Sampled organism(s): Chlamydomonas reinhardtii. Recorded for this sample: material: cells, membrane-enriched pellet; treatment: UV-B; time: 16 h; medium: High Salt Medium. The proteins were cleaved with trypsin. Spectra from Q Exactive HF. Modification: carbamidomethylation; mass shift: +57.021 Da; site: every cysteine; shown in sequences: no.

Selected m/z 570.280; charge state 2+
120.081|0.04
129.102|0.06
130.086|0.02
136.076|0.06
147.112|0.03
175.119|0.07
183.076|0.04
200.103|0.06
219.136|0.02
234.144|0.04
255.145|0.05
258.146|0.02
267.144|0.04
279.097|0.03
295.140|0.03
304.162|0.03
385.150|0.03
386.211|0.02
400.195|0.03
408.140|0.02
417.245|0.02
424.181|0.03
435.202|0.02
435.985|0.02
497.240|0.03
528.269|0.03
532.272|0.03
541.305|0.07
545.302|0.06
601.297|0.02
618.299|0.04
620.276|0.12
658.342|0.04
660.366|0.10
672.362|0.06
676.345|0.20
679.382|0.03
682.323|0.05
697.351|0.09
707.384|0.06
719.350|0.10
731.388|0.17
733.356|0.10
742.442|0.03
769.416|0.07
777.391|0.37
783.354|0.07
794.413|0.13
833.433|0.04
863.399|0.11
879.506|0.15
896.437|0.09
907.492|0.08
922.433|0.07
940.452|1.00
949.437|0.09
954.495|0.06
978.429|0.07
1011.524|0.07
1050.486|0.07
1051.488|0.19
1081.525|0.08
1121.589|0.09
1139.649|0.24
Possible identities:
#1 AQYTMQLER (99%)
Formula: C48H78N14O16S | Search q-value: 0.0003 | Protein: Elongation factor G, chloroplastic (CHLRE_02g076250v5, A0A2K3E076) | Taxon: Chlamydomonas reinhardtii | Precursor neutral mass: 1138.545 Da | Order not fixed by the main ion series: A1-Q2
Assignments:
120.081|0.04 ?
129.102|0.06 ?
130.086|0.02 ?
136.076|0.06 imm. Y
147.112|0.03 ?
175.119|0.07 y1
183.076|0.04 b2-NH3
200.103|0.06 b2
219.136|0.02 ?
234.144|0.04 ?
255.145|0.05 ?
258.146|0.02 ?
267.144|0.04 ?
279.097|0.03 ?
295.140|0.03 ?
304.162|0.03 y2
385.150|0.03 ?
386.211|0.02 ?
400.195|0.03 ?
408.140|0.02 ?
417.245|0.02 y3
424.181|0.03 ?
435.202|0.02 ?
435.985|0.02 ?
497.240|0.03 ?
528.269|0.03 ?
532.272|0.03 ?
541.305|0.07 ?
545.302|0.06 y4
601.297|0.02 ?
618.299|0.04 ?
620.276|0.12 ?
658.342|0.04 ?
660.366|0.10 ?
672.362|0.06 ?
676.345|0.20 y5
679.382|0.03 ?
682.323|0.05 ?
697.351|0.09 ?
707.384|0.06 ?
719.350|0.10 ?
731.388|0.17 ?
733.356|0.10 ?
742.442|0.03 ?
769.416|0.07 ?
777.391|0.37 y6
783.354|0.07 ?
794.413|0.13 ?
833.433|0.04 ?
863.399|0.11 ?
879.506|0.15 ?
896.437|0.09 ?
907.492|0.08 ?
922.433|0.07 ?
940.452|1.00 y7
949.437|0.09 ?
954.495|0.06 ?
978.429|0.07 ?
1011.524|0.07 ?
1050.486|0.07 ?
1051.488|0.19 y8-NH3
1081.525|0.08 ?
1121.589|0.09 ?
1139.649|0.24 ?